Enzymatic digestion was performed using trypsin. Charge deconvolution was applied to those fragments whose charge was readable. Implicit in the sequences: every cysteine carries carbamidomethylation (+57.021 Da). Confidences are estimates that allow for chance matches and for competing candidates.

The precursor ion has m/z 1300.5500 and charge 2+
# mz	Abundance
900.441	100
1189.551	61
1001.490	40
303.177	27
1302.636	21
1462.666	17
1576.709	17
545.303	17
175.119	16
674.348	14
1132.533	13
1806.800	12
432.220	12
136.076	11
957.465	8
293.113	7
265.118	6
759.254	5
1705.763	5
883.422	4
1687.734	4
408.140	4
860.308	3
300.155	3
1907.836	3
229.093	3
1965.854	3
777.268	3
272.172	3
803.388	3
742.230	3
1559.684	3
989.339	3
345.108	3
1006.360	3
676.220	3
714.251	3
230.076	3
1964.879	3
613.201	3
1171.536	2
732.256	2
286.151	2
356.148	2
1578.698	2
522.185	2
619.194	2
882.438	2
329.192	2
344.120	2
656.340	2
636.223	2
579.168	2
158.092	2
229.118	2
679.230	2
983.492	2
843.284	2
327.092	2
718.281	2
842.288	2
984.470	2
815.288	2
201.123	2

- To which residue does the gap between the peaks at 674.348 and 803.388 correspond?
  Taking the difference yields 129.040, in agreement with glutamate (E), residue mass 129.043.

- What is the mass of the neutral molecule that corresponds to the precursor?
  Applying (m/z − 1.00728) × 2 yields 2599.085 Da.

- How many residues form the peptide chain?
  22 residues in total.

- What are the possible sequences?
  YEDNNGTTENCLGMTPEELEQR
Conf.: 0.99
Next best: none

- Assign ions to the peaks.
  y1 (175.119), y2 (303.177), y3 (432.220), y4 (545.303), y5 (674.348), y6 (803.388), y7 (900.441), y8 (1001.490), y9 (1132.533), y10 (1189.551), y11 (1302.636), y12 (1462.666), y13 (1576.709), y14 (1705.763), y15 (1806.800), y16 (1907.836), y17 (1964.879), b2 (293.113), b3 (408.140), b4 (522.185), b5 (636.223), y1-NH3 (158.092), y2-NH3 (286.151), y5-H2O (656.340), y7-H2O (882.438), y7-NH3 (883.422), y8-NH3 (984.470), y10-H2O (1171.536), y13-NH3 (1559.684), y14-H2O (1687.734), b5-NH3 (619.194), b6-NH3 (676.220), b7-NH3 (777.268), a2 (265.118), int NN (229.093), int DN (230.076), int DNN (344.120), int PEE (356.148), immonium Y (136.076)

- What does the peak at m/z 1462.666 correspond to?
  The peak at m/z 1462.666 comes from y12, that is, the last 12 residues (CLGMTPEELEQR), charge 1+.